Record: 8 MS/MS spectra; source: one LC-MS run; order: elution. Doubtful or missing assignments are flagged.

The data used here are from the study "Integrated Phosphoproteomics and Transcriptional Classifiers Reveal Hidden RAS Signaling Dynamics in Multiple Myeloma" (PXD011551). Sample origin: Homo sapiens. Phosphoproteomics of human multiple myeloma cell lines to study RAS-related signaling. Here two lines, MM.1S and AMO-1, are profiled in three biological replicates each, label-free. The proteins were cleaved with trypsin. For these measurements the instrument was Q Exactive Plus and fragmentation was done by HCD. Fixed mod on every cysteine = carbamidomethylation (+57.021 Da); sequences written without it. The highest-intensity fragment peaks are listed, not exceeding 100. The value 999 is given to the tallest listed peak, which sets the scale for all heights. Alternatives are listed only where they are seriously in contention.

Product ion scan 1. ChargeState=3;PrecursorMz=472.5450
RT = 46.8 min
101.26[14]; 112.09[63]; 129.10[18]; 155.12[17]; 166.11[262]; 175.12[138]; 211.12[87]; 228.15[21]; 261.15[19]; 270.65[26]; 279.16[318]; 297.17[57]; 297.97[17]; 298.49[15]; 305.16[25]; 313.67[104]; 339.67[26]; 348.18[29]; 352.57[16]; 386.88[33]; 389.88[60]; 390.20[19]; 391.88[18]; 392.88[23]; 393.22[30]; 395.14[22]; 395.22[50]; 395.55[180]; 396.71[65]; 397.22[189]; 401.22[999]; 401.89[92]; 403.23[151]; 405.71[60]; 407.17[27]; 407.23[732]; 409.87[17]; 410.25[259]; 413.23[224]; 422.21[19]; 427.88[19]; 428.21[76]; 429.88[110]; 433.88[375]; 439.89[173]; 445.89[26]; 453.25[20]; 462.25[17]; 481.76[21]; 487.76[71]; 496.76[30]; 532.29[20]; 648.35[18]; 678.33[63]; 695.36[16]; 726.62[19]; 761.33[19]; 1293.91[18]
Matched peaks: immonium R-NH3 (112.09) | y2²⁺ (166.11) | y1 (175.12) | b2-NH3 (211.12) | b2 (228.15) | y4-NH3²⁺ (270.65) | y4²⁺ (279.16) | b3-H3PO4 (297.17) | y5-H3PO4²⁺ (313.67) | b3 (395.14) | y7-H3PO4²⁺ (405.71) | b4-H3PO4 (410.25) | precursor-H3PO4³⁺ (439.89) | b7-H3PO4 (761.33)
Proposed peptides:
  ARS(ph)LPSS(ph)PERR, probability 95%
Share of listed intensity explained: 28%
Protein match: Protein phosphatase 1 regulatory subunit 3D (PPP1R3D, O95685)

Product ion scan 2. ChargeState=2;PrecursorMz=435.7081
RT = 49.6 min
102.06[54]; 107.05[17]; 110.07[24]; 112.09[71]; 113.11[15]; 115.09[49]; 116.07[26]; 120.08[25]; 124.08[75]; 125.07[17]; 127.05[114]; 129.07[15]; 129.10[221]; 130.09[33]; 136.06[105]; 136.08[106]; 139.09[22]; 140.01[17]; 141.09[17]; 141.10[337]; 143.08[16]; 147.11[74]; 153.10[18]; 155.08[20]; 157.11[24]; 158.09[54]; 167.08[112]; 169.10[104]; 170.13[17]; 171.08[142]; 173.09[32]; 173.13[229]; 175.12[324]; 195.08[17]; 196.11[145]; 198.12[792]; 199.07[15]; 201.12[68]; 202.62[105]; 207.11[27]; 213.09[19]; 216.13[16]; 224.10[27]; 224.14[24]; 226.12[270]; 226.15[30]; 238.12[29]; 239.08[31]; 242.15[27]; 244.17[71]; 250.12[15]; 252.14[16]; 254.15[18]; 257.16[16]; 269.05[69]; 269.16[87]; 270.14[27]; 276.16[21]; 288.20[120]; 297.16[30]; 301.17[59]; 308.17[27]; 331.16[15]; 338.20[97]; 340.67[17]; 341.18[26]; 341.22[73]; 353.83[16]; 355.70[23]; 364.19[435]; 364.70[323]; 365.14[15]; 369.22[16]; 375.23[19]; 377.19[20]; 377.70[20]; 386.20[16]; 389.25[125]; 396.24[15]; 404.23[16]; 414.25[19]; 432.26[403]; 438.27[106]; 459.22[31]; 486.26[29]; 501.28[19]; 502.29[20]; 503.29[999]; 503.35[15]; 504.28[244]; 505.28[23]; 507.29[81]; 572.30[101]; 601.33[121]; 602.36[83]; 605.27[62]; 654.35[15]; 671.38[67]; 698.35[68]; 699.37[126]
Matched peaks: immonium R-NH3 (112.09) | y1-H2O (157.11) | y1-NH3 (158.09) | b2-H3PO4 (171.08) | y1 (175.12) | y2-NH3 (257.16) | b2 (269.05) | b3-H3PO4 (270.14) | b4-H3PO4 (341.18) | y3 (375.23) | y4-H2O (414.25) | y4 (432.26) | y5-NH3 (486.26) | y5 (503.29) | y6 (602.36) | y7-H3PO4 (671.38)
Proposed peptides:
  TS(ph)VAGTVR, probability 95%
Share of listed intensity explained: 27%
Protein match: NAD-dependent protein deacetylase sirtuin-1 (SIRT1, Q96EB6)

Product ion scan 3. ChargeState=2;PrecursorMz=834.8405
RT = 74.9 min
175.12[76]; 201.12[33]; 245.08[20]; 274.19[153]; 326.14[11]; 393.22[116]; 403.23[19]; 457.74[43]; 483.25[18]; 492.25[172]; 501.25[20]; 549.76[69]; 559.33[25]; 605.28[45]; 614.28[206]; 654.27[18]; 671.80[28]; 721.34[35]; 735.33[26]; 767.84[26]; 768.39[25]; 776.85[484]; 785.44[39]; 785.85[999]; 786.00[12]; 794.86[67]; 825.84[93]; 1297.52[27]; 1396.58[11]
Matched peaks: y1 (175.12) | a2 (201.12) | int(DE) (245.08) | y2 (274.19) | b3-H2O (326.14) | y6²⁺ (393.22) | y3 (403.23) | y7²⁺ (457.74) | y8-H3PO4²⁺ (492.25) | y9-H3PO4²⁺ (549.76) | y4 (559.33) | y10-H3PO4²⁺ (614.28) | y10-H2O²⁺ (654.27) | y11-H3PO4²⁺ (671.80) | y6-NH3 (768.39) | precursor-H3PO4²⁺ (785.85) | precursor-H2O²⁺ (825.84) | b11-H3PO4 (1297.52) | b12-H3PO4 (1396.58)
Proposed peptides:
  EVDEDS(ph)EPEREVR, probability 99%
Share of listed intensity explained: 74%
Protein match: Ubiquitin carboxyl-terminal hydrolase 39 (USP39, Q53GS9)

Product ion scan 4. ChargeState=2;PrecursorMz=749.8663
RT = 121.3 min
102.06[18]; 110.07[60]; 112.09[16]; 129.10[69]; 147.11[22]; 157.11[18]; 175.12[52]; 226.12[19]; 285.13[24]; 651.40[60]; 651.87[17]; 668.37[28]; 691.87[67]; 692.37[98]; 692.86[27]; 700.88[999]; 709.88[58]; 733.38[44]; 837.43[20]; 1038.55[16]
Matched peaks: immonium E (102.06) | immonium R-NH3 (112.09) | y1-H2O (157.11) | y1 (175.12) | b6-H3PO4 (668.37) | precursor-H3PO4²⁺ (700.88) | y7 (733.38) | b10-H3PO4 (1038.55)
Proposed peptides:
  RLLS(ph)TDAEAVSTR, probability 55%
  RLLST(ph)DAEAVSTR, probability 30%
The doubt is over which residue is modified.
Protein match: Transcription initiation factor TFIID subunit 7 (TAF7, Q15545)

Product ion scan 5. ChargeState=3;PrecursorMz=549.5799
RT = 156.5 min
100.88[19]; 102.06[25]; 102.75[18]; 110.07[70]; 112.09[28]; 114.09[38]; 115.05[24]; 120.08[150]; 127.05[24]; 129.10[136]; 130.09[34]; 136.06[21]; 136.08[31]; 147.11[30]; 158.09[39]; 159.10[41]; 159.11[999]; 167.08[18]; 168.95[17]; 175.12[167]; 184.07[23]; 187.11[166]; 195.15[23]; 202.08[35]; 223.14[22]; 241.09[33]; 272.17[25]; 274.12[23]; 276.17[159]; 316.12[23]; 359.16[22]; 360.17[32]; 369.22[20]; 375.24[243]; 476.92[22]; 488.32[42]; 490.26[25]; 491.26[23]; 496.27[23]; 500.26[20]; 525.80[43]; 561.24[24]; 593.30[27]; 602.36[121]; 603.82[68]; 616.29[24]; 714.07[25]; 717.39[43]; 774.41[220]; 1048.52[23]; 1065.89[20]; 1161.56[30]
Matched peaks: immonium R-NH3 (112.09) | int(GG) (115.05) | immonium F (120.08) | y1-NH3 (158.09) | a2 (159.11) | y1 (175.12) | int(GGS-H2O) (184.07) | b2 (187.11) | int(GGS) (202.08) | y2 (276.17) | y3 (375.24) | y4 (488.32) | y5 (602.36) | y6 (717.39) | y7 (774.41) | y12-H3PO4 (1161.56)
Proposed peptides:
  SVGGSGGGS(ph)FGDNLVTR, probability 70%
  SVGGS(ph)GGGSFGDNLVTR, probability 30%
The doubt is over which residue is modified.
Protein match: Prelamin-A/C (LMNA, P02545)

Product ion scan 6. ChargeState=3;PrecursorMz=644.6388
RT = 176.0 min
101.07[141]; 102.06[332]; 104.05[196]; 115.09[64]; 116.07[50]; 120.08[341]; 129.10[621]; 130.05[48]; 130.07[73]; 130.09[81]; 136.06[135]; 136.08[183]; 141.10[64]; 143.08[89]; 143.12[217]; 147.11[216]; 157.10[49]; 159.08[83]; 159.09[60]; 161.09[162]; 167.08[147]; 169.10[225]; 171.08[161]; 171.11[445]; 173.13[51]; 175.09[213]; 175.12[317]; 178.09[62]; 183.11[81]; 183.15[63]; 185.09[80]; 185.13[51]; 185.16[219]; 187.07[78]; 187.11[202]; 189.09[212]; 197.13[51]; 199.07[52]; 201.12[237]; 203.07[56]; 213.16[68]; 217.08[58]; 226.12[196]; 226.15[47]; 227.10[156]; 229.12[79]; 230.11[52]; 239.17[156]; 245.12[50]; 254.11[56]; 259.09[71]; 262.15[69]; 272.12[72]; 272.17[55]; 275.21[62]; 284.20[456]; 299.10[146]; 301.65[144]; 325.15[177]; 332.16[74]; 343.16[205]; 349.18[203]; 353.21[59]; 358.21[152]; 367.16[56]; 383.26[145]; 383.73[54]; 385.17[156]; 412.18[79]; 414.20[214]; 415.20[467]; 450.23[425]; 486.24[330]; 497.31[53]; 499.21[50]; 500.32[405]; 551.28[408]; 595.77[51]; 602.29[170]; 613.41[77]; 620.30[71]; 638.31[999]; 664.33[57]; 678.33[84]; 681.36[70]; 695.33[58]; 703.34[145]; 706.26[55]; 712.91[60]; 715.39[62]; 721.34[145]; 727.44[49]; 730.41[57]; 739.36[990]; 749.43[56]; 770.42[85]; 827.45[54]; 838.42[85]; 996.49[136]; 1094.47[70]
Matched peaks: a2 (143.12) | b2 (171.11) | y1 (175.12) | y2-NH3 (245.12) | y2 (262.15) | b3 (284.20) | y3-NH3 (332.16) | y3 (349.18) | b4 (383.26) | y4 (450.23) | b5 (497.31) | y5 (551.28) | y6-H2O (620.30) | y6 (638.31) | b7-H2O (681.36) | y7-H2O (721.34) | y7 (739.36) | y8 (838.42) | b10-H3PO4 (996.49) | b10 (1094.47)
Proposed peptides:
  VALVNDSLS(ph)DVTSTTSSR, probability 50%
  VALVNDS(ph)LSDVTSTTSSR, probability 45%
The doubt is over which residue is modified.
Protein match: Zinc finger CCCH-type antiviral protein 1 (ZC3HAV1, Q7Z2W4)

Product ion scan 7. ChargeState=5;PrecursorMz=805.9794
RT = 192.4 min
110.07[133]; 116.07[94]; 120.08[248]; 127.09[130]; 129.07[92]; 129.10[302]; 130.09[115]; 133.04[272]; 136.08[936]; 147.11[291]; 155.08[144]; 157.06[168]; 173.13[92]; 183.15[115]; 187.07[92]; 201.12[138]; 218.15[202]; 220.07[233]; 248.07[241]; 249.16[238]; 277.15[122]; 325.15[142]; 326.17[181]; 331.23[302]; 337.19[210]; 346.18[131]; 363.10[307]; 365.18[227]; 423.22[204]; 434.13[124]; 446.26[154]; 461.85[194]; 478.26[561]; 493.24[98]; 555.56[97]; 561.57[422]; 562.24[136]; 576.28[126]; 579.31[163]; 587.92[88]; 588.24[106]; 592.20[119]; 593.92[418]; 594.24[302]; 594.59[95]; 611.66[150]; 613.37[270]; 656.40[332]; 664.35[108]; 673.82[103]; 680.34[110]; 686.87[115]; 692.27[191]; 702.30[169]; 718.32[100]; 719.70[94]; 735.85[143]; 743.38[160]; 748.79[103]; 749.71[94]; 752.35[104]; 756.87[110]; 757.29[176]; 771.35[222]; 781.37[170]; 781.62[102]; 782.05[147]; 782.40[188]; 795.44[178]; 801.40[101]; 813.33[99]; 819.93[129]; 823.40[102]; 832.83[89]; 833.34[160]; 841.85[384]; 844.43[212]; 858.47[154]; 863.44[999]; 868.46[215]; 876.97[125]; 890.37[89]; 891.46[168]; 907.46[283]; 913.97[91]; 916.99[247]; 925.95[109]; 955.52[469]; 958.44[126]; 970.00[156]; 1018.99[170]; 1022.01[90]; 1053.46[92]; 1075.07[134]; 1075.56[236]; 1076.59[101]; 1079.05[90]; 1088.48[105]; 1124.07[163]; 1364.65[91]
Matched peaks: immonium H (110.07) | int(GP-CO) (127.09) | int(AG) (129.07) | y1-H2O (129.10) | y1-NH3 (130.09) | a1 (133.04) | immonium Y (136.08) | y1 (147.11) | int(GP) (155.08) | int(DA) (187.07) | y2-NH3 (201.12) | y2 (218.15) | a2 (220.07) | b2 (248.07) | int(PLD) (326.17) | y3 (331.23) | b3 (363.10) | int(PPLD) (423.22) | b4 (434.13) | y4 (446.26) | b13³⁺ (461.85) | b16³⁺ (561.57) | b17³⁺ (593.92) | y6 (656.40) | y12²⁺ (680.34) | b13²⁺ (692.27) | b20³⁺ (702.30) | y13-NH3²⁺ (735.85) | y20³⁺ (749.71) | y21³⁺ (782.05) | y15-H3PO4²⁺ (795.44) | b15²⁺ (813.33) | y7 (823.40) | b16-H2O²⁺ (832.83) | b16-H2O²⁺ 13C (833.34) | b16²⁺ (841.85) | y15²⁺ (844.43) | y16-H3PO4²⁺ (876.97) | b17²⁺ (890.37) | y16²⁺ (925.95) | y18-H3PO4²⁺ (970.00) | y18²⁺ (1018.99) | y20-H3PO4²⁺ (1075.07) | b21²⁺ (1088.48)
Proposed peptides:
  CSDAAGYPHATHDLEGPPLDAYSIQGQHTIS(ph)PLDLAK, probability 85%
Share of listed intensity explained: 48%
Protein match: Poly(rC)-binding protein 1 (PCBP1, Q15365)

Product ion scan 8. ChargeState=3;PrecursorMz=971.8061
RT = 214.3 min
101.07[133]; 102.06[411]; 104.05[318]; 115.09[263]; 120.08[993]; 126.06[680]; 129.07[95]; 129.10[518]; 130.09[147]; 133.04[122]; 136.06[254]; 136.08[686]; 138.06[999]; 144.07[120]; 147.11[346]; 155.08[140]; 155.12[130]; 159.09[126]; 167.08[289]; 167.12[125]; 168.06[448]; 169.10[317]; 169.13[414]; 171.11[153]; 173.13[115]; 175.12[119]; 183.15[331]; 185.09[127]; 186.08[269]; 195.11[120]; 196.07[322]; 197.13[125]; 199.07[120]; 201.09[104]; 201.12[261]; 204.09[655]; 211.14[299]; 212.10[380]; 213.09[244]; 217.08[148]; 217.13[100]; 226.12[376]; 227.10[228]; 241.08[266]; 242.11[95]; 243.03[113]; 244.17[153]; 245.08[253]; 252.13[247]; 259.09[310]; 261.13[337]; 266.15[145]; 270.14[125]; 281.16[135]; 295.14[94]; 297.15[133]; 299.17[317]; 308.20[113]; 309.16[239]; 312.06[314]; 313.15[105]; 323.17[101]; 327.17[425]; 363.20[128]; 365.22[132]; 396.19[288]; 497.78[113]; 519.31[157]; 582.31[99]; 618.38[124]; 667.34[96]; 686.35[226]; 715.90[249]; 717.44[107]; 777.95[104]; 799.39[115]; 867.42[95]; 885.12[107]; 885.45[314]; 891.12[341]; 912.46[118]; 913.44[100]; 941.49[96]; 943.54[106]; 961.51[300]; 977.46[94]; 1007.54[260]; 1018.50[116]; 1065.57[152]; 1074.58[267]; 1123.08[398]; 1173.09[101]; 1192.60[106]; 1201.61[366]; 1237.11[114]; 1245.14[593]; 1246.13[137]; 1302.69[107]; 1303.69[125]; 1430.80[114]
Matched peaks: immonium Q (101.07) | immonium E (102.06) | y1-H2O (129.10) | y1-NH3 (130.09) | y1 (147.11) | y4-NH3²⁺ (201.12) | b3 (312.06) | b4-H3PO4 (327.17) | y5 (519.31) | y6 (618.38) | y13²⁺ (715.90) | y7 (717.44) | y17²⁺ (943.54) | y9 (961.51) | y19²⁺ (1007.54) | y10 (1074.58) | y22²⁺ (1173.09) | y23-H2O²⁺ (1192.60) | y23²⁺ (1201.61) | y24²⁺ (1245.14) | y12 (1302.69) | y12 13C (1303.69) | y13 (1430.80)
Proposed peptides:
  GSS(ph)LSGTDDGAQEVVKDILEDVVTSAIK, probability 50%
  GS(ph)SLSGTDDGAQEVVKDILEDVVTSAIK, probability 40%
The doubt is over which residue is modified.
Protein match: Brefeldin A-inhibited guanine nucleotide-exchange protein 2 (ARFGEF2, Q9Y6D5)